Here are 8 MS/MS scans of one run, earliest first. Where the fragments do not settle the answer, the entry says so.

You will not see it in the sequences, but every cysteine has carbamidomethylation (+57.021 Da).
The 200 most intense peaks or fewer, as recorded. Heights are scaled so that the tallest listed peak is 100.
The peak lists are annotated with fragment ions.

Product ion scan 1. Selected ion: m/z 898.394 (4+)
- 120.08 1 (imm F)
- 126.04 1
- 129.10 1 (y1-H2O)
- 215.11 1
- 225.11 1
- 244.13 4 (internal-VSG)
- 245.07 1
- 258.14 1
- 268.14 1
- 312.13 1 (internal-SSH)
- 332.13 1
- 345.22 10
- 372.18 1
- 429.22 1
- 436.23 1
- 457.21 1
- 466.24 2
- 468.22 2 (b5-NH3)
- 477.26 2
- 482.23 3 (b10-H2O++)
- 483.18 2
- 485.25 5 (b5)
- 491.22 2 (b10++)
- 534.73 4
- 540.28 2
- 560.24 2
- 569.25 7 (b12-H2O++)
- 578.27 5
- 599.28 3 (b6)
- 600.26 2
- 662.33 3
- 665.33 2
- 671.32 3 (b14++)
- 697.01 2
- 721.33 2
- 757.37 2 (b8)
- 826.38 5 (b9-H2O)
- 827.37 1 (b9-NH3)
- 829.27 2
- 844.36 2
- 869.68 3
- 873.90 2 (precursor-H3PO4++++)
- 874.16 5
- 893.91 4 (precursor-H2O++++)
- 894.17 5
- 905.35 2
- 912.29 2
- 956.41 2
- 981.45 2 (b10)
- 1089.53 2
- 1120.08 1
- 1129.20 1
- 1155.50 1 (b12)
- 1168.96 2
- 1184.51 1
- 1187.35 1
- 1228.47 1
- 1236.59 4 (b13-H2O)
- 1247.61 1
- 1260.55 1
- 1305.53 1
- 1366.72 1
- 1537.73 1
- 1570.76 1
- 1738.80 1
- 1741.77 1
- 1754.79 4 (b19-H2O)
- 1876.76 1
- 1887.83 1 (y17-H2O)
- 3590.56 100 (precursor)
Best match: RGGVDNASSHSSVSGATDSFSGLNLDKDDDSS[Phospho]PTK
Chance of being right: 15%
Not ruled out: RGGVDNASSHSS[Phospho]VSGATDSFSGLNLDKDDDSSPTK, 10%; RGGVDNASSHS[Phospho]SVSGATDSFSGLNLDKDDDSSPTK, 10%; RGGVDNASSHSSVSGATDS[Phospho]FSGLNLDKDDDSSPTK, 5%
Same sequence; the site is what is uncertain.

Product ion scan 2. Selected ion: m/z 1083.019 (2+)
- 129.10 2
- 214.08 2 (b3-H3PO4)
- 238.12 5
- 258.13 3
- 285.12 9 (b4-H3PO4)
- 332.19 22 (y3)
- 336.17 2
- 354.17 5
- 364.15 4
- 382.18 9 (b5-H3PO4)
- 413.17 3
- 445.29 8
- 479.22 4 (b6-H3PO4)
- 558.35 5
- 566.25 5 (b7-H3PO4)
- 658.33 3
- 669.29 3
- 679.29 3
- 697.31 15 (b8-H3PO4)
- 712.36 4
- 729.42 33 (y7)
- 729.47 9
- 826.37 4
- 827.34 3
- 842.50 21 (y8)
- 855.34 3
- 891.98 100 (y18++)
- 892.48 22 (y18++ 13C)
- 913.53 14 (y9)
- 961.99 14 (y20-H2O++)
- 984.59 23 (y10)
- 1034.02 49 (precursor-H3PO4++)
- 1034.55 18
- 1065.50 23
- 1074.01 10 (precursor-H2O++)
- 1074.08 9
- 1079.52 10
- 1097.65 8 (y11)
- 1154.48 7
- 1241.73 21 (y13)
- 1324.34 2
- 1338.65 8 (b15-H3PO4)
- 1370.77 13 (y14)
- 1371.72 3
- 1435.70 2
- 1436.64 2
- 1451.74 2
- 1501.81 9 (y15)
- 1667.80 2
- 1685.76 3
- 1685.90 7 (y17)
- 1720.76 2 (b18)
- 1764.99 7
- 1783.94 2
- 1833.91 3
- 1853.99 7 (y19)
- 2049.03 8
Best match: S[Phospho]GSAPPSMEGSLAALGNLIGQK
Chance of being right: 60%
Not ruled out: SGS[Phospho]APPSMEGSLAALGNLIGQK, 40%
Same sequence; the site is what is uncertain.

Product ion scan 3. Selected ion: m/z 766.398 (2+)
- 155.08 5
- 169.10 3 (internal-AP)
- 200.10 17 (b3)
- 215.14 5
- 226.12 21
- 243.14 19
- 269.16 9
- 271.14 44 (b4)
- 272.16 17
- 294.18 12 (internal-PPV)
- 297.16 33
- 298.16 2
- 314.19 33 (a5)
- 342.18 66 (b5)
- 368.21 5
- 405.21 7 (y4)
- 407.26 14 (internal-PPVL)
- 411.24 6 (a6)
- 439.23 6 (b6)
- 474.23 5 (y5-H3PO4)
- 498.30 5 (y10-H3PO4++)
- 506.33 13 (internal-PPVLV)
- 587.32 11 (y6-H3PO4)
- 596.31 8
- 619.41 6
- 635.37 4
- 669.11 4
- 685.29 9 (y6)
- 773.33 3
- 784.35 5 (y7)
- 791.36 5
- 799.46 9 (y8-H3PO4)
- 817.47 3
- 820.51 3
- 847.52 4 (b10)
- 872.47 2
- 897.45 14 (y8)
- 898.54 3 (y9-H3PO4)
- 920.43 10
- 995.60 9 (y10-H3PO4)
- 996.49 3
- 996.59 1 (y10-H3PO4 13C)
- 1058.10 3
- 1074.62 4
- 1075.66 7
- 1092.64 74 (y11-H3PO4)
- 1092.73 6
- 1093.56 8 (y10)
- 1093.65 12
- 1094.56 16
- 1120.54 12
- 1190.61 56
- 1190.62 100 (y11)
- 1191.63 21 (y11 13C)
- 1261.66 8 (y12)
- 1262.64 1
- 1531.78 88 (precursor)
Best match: AGAAAPPVLVLS[Phospho]NSGK
Chance of being right: 90%
Not ruled out: AGAAAPPVLVLSNS[Phospho]GK, 10%
Same sequence; the site is what is uncertain.
Explained intensity: 68%

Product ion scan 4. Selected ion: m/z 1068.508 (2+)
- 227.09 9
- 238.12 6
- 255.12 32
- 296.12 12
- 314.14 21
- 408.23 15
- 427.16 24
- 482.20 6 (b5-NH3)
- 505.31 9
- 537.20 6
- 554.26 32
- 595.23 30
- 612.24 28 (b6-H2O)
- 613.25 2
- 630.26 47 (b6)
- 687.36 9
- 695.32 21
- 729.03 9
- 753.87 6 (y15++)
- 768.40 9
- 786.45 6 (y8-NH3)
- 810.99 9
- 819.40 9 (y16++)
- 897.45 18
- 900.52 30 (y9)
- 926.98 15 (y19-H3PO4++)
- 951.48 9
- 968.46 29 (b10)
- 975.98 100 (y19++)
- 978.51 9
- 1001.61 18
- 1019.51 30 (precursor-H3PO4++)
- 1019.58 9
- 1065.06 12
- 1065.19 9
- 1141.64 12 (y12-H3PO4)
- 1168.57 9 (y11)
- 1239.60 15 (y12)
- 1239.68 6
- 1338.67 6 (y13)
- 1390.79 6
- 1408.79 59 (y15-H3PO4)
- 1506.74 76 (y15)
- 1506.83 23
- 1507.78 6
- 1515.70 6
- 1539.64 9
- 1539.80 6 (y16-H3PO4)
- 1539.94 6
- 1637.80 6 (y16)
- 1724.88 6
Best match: NAPESMPAVAST[Phospho]PANLSTAVK
Chance of being right: 70%
Not ruled out: NAPESMPAVAS[Phospho]TPANLSTAVK, 10%
Same sequence; the site is what is uncertain.

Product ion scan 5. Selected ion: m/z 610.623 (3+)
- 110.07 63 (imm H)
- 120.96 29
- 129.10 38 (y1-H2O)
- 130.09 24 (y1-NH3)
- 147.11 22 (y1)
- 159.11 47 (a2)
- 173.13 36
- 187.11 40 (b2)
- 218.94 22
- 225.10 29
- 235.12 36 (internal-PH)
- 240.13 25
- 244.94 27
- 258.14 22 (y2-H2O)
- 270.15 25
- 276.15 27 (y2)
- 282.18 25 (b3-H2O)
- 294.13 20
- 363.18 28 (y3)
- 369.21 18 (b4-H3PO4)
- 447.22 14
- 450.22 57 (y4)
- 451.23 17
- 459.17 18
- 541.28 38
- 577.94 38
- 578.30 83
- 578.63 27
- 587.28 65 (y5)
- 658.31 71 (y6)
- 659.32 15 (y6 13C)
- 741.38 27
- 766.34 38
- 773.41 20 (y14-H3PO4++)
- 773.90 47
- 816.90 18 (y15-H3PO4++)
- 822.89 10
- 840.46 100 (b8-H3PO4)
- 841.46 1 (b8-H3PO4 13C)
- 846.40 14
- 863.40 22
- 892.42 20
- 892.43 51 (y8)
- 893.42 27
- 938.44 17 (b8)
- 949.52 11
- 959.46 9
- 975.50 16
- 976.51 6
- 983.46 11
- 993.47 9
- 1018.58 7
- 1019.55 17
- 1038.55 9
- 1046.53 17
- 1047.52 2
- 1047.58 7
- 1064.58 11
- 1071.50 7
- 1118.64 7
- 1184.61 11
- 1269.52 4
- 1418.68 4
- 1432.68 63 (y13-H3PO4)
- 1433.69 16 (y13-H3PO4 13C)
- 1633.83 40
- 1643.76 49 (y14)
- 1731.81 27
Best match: VSLS[Phospho]VERSPHAHSSEK
Chance of being right: 65%
Not ruled out: VSLSVERS[Phospho]PHAHSSEK, 25%; VS[Phospho]LSVERSPHAHSSEK, 5%
Same sequence; the site is what is uncertain.

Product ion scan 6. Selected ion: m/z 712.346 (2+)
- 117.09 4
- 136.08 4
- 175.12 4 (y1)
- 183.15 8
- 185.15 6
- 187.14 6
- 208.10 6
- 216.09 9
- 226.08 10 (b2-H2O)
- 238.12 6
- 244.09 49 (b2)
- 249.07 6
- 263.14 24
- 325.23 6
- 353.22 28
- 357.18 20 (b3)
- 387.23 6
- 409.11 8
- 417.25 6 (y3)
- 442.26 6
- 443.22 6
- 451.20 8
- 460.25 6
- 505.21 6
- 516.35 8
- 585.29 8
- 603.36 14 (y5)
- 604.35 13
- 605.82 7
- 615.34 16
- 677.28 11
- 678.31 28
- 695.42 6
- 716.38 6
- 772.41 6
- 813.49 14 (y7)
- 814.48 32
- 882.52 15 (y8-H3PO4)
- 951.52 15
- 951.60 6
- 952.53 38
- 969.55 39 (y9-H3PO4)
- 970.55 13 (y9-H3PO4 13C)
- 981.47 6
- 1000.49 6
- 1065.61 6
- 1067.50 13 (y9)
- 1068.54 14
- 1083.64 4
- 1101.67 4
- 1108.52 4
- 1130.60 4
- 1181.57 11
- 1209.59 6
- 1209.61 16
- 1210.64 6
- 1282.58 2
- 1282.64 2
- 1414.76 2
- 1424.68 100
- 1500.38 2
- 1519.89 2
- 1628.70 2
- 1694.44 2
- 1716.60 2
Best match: NEISS[Phospho]PISVLER
Chance of being right: 95%
Not ruled out: -
Explained intensity: 26%

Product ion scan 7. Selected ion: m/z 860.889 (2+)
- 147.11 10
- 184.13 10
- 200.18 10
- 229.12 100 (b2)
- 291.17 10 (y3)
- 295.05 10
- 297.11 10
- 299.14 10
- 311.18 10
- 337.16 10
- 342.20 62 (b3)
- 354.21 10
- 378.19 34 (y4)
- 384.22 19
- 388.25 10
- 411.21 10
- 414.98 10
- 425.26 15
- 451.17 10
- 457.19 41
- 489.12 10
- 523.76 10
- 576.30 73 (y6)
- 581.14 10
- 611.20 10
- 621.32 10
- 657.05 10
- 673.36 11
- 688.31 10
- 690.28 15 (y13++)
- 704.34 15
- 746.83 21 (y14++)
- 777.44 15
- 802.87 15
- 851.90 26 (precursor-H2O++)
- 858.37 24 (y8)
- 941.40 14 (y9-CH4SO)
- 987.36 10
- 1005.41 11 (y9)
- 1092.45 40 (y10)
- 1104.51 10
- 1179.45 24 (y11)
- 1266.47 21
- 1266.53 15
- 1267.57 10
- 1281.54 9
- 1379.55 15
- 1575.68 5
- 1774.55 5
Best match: VELLSSSM[Oxidation]TT[Phospho]PTSSGK
Chance of being right: 65%
Not ruled out: VELLSSSM[Oxidation]T[Phospho]TPTSSGK, 25%; VELLSS[Phospho]SM[Oxidation]TTPTSSGK, 5%
Same sequence; the site is what is uncertain.

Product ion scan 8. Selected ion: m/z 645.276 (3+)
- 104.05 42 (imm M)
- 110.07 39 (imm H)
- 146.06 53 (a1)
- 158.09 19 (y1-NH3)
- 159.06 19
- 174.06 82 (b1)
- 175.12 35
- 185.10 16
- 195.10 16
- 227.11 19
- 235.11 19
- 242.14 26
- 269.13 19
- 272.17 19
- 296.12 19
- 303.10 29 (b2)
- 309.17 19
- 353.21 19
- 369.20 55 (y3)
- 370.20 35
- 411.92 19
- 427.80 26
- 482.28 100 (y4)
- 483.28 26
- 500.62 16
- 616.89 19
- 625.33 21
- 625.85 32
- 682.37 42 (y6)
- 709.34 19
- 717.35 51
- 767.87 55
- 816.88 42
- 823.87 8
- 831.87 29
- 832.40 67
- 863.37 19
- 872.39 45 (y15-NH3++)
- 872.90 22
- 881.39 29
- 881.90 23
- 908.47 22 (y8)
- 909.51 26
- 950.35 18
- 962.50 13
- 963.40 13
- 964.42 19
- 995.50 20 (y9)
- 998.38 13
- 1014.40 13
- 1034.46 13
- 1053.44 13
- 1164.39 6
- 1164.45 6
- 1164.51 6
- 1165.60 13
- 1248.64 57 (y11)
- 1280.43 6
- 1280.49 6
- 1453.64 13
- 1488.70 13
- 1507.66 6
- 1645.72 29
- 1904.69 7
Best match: [Acetyl]-METDS[Phospho]PRSPEAEIGHR
Chance of being right: 65%
Not ruled out: [Acetyl]-MET[Phospho]DSPRSPEAEIGHR, 30%
Same sequence; the site is what is uncertain.

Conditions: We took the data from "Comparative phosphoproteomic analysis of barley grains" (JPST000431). Digestion of the proteins employed trypsin. Run on TripleTOF 5600.